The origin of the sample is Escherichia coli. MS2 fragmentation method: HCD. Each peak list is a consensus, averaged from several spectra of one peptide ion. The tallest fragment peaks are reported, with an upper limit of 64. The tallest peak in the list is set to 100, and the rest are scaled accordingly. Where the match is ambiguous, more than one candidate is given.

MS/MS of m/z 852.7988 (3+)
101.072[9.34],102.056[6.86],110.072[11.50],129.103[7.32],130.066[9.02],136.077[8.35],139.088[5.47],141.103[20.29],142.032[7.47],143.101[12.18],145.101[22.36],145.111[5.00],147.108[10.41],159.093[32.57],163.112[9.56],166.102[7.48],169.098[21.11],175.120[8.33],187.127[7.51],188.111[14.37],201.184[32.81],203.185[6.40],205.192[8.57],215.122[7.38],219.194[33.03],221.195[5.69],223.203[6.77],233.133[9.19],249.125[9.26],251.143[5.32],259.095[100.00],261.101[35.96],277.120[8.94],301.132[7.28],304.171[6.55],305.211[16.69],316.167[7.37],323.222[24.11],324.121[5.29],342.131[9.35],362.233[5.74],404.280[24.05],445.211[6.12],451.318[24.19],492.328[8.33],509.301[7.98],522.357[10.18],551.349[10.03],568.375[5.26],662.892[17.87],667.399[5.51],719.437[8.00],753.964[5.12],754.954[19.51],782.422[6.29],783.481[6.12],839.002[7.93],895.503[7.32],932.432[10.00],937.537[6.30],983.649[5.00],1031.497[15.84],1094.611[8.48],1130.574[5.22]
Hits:
1. [+304.2054]-IK[+304.2054]EFWNVVNWDEAAAR, high, 90%
Modifications: an iTRAQ 8-plex tag on the N-terminus and an iTRAQ 8-plex tag on K2
Share of listed intensity explained: 14%
Cleavages seen: 4 of 15
Protein's organism: Escherichia coli
Peak annotations:
101.072[9.34] unassigned,102.056[6.86] immonium E,110.072[11.50] unassigned,129.103[7.32] unassigned,130.066[9.02] unassigned,136.077[8.35] unassigned,139.088[5.47] unassigned,141.103[20.29] unassigned,142.032[7.47] unassigned,143.101[12.18] unassigned,145.101[22.36] unassigned,145.111[5.00] unassigned,147.108[10.41] unassigned,159.093[32.57] immonium W,163.112[9.56] unassigned,166.102[7.48] unassigned,169.098[21.11] unassigned,175.120[8.33] y1,187.127[7.51] unassigned,188.111[14.37] unassigned,201.184[32.81] unassigned,203.185[6.40] unassigned,205.192[8.57] unassigned,215.122[7.38] unassigned,219.194[33.03] unassigned,221.195[5.69] unassigned,223.203[6.77] unassigned,233.133[9.19] unassigned,249.125[9.26] unassigned,251.143[5.32] unassigned,259.095[100.00] unassigned,261.101[35.96] unassigned,277.120[8.94] unassigned,301.132[7.28] unassigned,304.171[6.55] unassigned,305.211[16.69] cleaved tag,316.167[7.37] unassigned,323.222[24.11] unassigned,324.121[5.29] unassigned,342.131[9.35] unassigned,362.233[5.74] unassigned,404.280[24.05] unassigned,445.211[6.12] unassigned,451.318[24.19] unassigned,492.328[8.33] unassigned,509.301[7.98] unassigned,522.357[10.18] unassigned,551.349[10.03] unassigned,568.375[5.26] unassigned,662.892[17.87] unassigned,667.399[5.51] unassigned,719.437[8.00] unassigned,753.964[5.12] unassigned,754.954[19.51] b7-NH3(2+),782.422[6.29] unassigned,783.481[6.12] unassigned,839.002[7.93] unassigned,895.503[7.32] unassigned,932.432[10.00] y8,937.537[6.30] unassigned,983.649[5.00] unassigned,1031.497[15.84] y9,1094.611[8.48] unassigned,1130.574[5.22] y10